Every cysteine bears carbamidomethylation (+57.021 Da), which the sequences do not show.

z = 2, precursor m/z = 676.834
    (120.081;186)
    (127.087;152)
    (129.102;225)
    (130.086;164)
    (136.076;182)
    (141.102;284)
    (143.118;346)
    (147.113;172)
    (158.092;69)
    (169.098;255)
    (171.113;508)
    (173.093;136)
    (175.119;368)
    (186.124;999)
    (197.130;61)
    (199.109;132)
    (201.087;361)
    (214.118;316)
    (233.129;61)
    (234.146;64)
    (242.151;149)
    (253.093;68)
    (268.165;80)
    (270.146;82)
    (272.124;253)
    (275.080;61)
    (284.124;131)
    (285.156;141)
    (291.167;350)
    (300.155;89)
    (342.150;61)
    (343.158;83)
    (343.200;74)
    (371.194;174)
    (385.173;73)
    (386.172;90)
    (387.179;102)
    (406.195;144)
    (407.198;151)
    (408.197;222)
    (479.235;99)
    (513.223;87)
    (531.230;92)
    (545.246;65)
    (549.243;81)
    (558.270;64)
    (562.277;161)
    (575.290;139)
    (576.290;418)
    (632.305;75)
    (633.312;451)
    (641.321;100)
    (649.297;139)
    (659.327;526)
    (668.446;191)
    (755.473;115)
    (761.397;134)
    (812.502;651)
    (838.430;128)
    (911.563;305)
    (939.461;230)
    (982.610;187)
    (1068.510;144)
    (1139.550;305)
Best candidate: NVAETYINCLR (99%)
Elemental formula: C57H93N17O19S | Matched intensity: 26% | Backbone bonds with an ion: 6 of 10 | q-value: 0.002 | Source protein: Toxin (PMIP32, B1VJ73) | Precursor neutral mass: 1351.653 Da | Residues whose order the peaks leave open: N1-V2, Y6-I7, N8-L10
Assignments:
    (120.081;186) (n/a)
    (127.087;152) (n/a)
    (129.102;225) (n/a)
    (130.086;164) (n/a)
    (136.076;182) (imm(Y))
    (141.102;284) (n/a)
    (143.118;346) (n/a)
    (147.113;172) (n/a)
    (158.092;69) (y1-NH3)
    (169.098;255) (n/a)
    (171.113;508) (n/a)
    (173.093;136) (n/a)
    (175.119;368) (y1)
    (186.124;999) (a2)
    (197.130;61) (n/a)
    (199.109;132) (n/a)
    (201.087;361) (n/a)
    (214.118;316) (b2)
    (233.129;61) (n/a)
    (234.146;64) (n/a)
    (242.151;149) (n/a)
    (253.093;68) (n/a)
    (268.165;80) (n/a)
    (270.146;82) (n/a)
    (272.124;253) (n/a)
    (275.080;61) (n/a)
    (284.124;131) (n/a)
    (285.156;141) (b3)
    (291.167;350) (n/a)
    (300.155;89) (int(VAE))
    (342.150;61) (n/a)
    (343.158;83) (n/a)
    (343.200;74) (n/a)
    (371.194;174) (n/a)
    (385.173;73) (n/a)
    (386.172;90) (n/a)
    (387.179;102) (n/a)
    (406.195;144) (n/a)
    (407.198;151) (n/a)
    (408.197;222) (n/a)
    (479.235;99) (n/a)
    (513.223;87) (n/a)
    (531.230;92) (n/a)
    (545.246;65) (y4-NH3)
    (549.243;81) (n/a)
    (558.270;64) (n/a)
    (562.277;161) (y4)
    (575.290;139) (n/a)
    (576.290;418) (n/a)
    (632.305;75) (n/a)
    (633.312;451) (n/a)
    (641.321;100) (n/a)
    (649.297;139) (n/a)
    (659.327;526) (n/a)
    (668.446;191) (n/a)
    (755.473;115) (n/a)
    (761.397;134) (n/a)
    (812.502;651) (n/a)
    (838.430;128) (y6)
    (911.563;305) (n/a)
    (939.461;230) (y7)
    (982.610;187) (n/a)
    (1068.510;144) (y8)
    (1139.550;305) (y9)
Probable second peptide in the scan: AVAEAVGSPAVIIR [z=2] - b2 171.113, b3 242.151, b4 371.194, y6 668.446, y7 755.473, y8 812.502, y9 911.563, y10 982.610

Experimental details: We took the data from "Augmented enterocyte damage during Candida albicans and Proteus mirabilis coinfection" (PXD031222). Species in the dataset: Candida albicans and Proteus mirabilis HI4320. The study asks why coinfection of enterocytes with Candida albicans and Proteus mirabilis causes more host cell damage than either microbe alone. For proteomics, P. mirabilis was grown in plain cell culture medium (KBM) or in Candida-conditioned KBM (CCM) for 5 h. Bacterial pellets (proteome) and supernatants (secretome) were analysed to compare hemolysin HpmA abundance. Recorded for this sample: strain: HI4320; medium: KBM cell culture medium; treatment: none (unconditioned medium); time: 5 h. Proteins were proteolysed with trypsin. Measurements were performed with Q Exactive HF as the instrument.